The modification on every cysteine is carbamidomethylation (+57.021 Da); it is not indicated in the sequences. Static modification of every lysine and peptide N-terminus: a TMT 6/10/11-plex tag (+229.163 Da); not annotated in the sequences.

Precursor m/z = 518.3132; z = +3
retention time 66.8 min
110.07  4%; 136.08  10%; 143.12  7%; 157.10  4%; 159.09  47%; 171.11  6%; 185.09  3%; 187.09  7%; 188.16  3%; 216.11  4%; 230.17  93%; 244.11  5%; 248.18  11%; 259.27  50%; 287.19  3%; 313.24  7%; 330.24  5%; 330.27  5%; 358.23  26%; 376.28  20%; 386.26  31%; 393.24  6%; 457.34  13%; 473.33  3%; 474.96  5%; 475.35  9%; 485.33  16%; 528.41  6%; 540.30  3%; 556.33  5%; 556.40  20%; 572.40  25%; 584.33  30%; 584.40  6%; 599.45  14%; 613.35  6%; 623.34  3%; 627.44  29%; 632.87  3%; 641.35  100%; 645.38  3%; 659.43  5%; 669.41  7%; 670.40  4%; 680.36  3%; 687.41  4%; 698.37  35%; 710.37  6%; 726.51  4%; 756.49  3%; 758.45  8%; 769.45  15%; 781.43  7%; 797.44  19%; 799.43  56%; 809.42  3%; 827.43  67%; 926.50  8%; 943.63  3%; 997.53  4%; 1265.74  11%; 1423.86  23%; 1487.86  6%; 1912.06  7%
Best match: YFTGVPSPVK
Estimated confidence: highly likely
Alternatives: nothing close
Modifications: only the fixed ones | Precursor mass error: +7.1 ppm | Measured neutral mass: 1551.918 Da
Ions assigned:
ion	m/z
imm Y	136.08
intact tag	230.17
y1	376.28
b1	393.24
y2-H2O	457.34
y2	475.35
b2	540.30
y3	572.40
a3	613.35
b3-H2O	623.34
b3	641.35
y4	659.43
b4-H2O	680.36
b4	698.37
y5	756.49
a5	769.45
b5	797.44

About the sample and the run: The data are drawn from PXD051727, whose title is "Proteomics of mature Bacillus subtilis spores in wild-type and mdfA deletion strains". Origin (species): Bacillus subtilis PY79. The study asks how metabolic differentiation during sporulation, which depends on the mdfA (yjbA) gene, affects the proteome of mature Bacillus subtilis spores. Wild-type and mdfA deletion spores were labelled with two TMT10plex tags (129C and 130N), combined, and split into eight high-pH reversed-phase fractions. Recorded for this sample: strain: PY79; material: mature spores; extract: high pH reversed-phase peptide fraction; fraction: 7. enzyme=trypsin. Acquired on Orbitrap Fusion.